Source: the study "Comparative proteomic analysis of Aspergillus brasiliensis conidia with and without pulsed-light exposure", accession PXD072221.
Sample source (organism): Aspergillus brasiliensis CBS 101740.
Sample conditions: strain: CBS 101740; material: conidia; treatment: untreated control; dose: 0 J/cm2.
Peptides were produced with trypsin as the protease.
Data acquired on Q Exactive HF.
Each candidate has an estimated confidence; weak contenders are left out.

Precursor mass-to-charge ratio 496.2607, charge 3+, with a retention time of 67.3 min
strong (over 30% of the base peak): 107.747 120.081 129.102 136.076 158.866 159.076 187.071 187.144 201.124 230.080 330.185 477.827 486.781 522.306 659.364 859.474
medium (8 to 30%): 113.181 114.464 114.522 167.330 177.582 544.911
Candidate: DAVNDLSLHFLSR (strong)
Mods: none | Formula: C65H103N19O21 | Intensity explained: 55% | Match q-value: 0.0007 | From protein: T-complex protein 1 subunit delta (ASPBRDRAFT_116830, A0A1L9UVB0) | Neutral mass: 1485.760 Da
Peak labels: y4 522.306; y5 659.364; y5^2+ 330.185; y7 859.474; y8^2+ 486.781; b2 187.071; a2 159.076; int(LS) 201.124; immonium F 120.081